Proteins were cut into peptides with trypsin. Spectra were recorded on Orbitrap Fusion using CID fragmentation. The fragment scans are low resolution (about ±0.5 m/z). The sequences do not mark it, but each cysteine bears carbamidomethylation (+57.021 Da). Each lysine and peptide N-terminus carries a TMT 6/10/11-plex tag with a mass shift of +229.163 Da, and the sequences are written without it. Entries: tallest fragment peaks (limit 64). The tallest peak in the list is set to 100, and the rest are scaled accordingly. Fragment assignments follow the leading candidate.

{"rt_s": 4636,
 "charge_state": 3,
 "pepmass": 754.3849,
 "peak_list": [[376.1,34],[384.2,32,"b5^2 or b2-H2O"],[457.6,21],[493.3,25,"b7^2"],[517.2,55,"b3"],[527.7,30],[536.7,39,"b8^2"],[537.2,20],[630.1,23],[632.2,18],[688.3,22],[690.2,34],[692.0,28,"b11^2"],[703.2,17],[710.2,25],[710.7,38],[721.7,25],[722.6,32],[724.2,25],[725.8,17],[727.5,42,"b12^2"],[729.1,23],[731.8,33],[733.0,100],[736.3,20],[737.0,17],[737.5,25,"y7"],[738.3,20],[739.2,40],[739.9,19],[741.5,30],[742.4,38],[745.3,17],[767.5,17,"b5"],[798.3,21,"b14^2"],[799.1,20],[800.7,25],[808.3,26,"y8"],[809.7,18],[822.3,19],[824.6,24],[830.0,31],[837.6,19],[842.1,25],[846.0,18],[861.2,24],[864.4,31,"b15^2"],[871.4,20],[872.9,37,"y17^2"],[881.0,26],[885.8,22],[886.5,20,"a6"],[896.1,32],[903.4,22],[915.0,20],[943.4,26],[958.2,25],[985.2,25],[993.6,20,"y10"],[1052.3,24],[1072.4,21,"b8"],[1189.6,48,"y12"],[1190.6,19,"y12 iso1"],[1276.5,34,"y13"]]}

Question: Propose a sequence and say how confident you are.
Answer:
1. ATDLHFASPVNAAAMMAASR - 99%

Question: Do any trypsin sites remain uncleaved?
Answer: Count: 0.